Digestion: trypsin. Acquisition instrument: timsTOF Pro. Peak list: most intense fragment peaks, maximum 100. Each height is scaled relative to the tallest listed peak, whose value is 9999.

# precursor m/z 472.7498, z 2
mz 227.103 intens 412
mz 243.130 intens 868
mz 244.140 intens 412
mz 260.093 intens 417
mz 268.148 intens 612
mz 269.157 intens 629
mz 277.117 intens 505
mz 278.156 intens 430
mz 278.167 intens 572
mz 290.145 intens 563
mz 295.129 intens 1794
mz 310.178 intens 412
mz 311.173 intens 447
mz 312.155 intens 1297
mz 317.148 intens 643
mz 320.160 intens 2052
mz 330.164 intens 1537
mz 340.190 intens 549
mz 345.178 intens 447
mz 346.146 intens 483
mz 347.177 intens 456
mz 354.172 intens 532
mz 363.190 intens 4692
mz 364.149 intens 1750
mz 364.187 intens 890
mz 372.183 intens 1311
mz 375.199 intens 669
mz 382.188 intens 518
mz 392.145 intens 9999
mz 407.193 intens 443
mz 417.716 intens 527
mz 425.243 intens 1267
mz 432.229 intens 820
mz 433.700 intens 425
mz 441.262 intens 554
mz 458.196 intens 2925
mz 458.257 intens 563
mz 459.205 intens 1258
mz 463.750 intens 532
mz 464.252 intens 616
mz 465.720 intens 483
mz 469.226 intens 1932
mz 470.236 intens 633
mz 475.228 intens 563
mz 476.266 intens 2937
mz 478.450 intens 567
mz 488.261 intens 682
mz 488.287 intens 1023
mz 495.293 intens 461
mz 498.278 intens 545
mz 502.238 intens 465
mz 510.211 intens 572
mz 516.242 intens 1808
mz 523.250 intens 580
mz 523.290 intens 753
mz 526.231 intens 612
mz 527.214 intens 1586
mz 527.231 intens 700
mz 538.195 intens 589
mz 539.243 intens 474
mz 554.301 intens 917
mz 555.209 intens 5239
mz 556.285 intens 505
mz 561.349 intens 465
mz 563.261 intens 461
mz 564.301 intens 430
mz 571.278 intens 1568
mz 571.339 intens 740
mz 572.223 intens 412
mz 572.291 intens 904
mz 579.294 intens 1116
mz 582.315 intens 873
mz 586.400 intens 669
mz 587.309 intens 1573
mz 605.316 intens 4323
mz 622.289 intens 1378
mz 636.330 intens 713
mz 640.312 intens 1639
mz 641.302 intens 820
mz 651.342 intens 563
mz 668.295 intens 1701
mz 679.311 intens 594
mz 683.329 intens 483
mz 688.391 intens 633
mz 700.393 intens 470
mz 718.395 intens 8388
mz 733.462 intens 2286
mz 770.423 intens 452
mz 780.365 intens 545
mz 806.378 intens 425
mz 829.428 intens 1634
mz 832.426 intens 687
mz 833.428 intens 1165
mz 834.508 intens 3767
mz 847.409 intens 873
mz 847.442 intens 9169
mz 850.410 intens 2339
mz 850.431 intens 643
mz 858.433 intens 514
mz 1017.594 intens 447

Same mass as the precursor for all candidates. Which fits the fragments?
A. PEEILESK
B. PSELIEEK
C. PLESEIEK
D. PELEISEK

D. Compare the matched b and y ions: 7 for A, 1 for B, 3 for C and 9 for D.

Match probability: 0.99
Interpreted peaks:
b2 227.103
int(EIS-H2O) 312.155
int(EIS) 330.164
b3 340.190
y3-H2O 345.178
y3 363.190
y4-H2O 458.257
int(EISE) 459.205
precursor-H2O++ 463.750
precursor-H2O++ isotope 464.252
b4 469.226
y4 476.266
b5-H2O 564.301
b5 582.315
y5-H2O 587.309
y5 605.316
b6-H2O 651.342
y6-H2O 700.393
y6 718.395
b7-H2O 780.365
y7-H2O 829.428
y7 847.442